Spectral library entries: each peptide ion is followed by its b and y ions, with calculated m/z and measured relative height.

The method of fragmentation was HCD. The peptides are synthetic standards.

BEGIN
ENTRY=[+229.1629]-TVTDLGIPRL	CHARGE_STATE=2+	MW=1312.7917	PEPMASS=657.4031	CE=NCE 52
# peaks
132.102:30(y1) 288.203:50(y2) 331.218:659(b1) 385.256:270(y3) 430.286:250(b2) 498.340:30(y4) 531.334:130(b3) 555.361:509(y5)
646.361:999(b4) 668.445:170(y6) 759.445:110(b5) 816.466:140(b6)
END

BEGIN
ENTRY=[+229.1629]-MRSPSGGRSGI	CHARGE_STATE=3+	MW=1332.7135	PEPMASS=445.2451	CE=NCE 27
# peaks
132.102:330(y1) 189.123:237(y2) 259.160:721(b2²⁺) 302.676:679(b3²⁺) 361.211:175(b1) 365.696:566(y8²⁺) 546.299:999(y6) 633.331:896(y7)
730.384:721(y8) 817.416:227(y9)
END

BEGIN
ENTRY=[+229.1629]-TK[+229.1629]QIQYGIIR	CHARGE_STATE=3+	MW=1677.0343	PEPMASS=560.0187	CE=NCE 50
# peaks
175.119:999(y1) 288.203:120(y2) 331.218:180(b1) 344.742:250(b2²⁺) 401.287:40(y3) 408.771:729(b3²⁺) 458.309:160(y4) 465.313:330(b4²⁺)
529.342:420(b5²⁺) 610.874:50(b6²⁺) 621.372:150(y5) 639.385:60(b7²⁺) 749.430:110(y6) 816.534:80(b3) 862.515:90(y7) 990.573:50(y8)
1057.677:30(b5)
END

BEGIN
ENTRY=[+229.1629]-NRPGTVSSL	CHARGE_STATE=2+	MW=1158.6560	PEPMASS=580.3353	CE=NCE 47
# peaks
132.102:890(y1) 219.134:999(y2) 306.166:87(y3) 327.698:195(b4²⁺) 344.213:565(b1) 378.222:434(b5²⁺) 427.756:217(b6²⁺) 471.272:348(b7²⁺)
500.314:282(b2) 514.788:239(b8²⁺) 654.388:65(b4) 660.356:326(y7) 755.436:239(b5)
END

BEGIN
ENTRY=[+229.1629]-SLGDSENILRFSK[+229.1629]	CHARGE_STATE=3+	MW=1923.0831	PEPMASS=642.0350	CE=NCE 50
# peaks
317.202:629(b1) 376.276:290(y1) 383.742:20(y4²⁺) 430.286:250(b2) 463.308:360(y2) 487.308:210(b3) 553.848:20(y7²⁺) 602.335:999(b4)
610.376:350(y3) 661.885:40(y9²⁺) 689.367:370(b5) 766.477:10(y4) 818.409:430(b6) 932.452:480(b7) 1045.536:50(b8) 1106.688:20(y7)
1158.620:30(b9)
END

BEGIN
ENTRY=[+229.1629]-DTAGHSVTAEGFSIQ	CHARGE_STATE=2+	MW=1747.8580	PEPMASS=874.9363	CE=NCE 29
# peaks
147.076:300(y1) 260.160:150(y2) 345.197:70(b1) 347.193:40(y3) 446.245:30(b2) 449.235:200(b7²⁺) 494.261:20(y4) 499.759:380(b8²⁺)
517.282:90(b3) 535.277:260(b9²⁺) 551.282:30(y5) 574.303:110(b4) 599.799:639(b10²⁺) 628.309:999(b11²⁺) 680.325:20(y6) 701.844:250(b12²⁺)
711.362:220(b5) 745.360:360(b13²⁺) 751.362:20(y7) 798.394:200(b6) 801.902:40(b14²⁺) 852.410:20(y8) 897.463:200(b7) 998.510:90(b8)
1069.548:80(b9) 1198.590:110(b10) 1255.612:50(b11) 1402.680:40(b12) 1489.712:10(b13)
END

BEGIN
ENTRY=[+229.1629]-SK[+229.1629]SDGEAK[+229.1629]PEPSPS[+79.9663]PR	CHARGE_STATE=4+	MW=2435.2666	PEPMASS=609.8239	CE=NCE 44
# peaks
175.119:529(y1) 272.172:999(y2) 317.202:50(b1) 337.734:30(b2²⁺) 381.250:30(b3²⁺) 438.763:589(b4²⁺) 467.274:40(b5²⁺) 497.631:230(b8³⁺)
529.982:30(b9³⁺) 531.795:260(b6²⁺) 567.314:120(b7²⁺) 572.996:420(b10³⁺) 634.358:140(b12³⁺) 745.943:70(b8²⁺) 858.990:40(b10²⁺) 876.519:40(b4)
951.033:10(b12²⁺) 1062.583:40(b6) 1133.620:30(b7)
END

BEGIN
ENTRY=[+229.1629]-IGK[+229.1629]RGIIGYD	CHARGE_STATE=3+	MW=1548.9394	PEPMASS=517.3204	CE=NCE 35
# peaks
134.045:454(y1) 297.108:318(y2) 457.321:159(b4²⁺) 485.832:204(b5²⁺) 542.374:318(b6²⁺) 598.916:159(b7²⁺) 604.353:432(y9²⁺) 627.427:999(b8²⁺)
708.958:159(b9²⁺)
END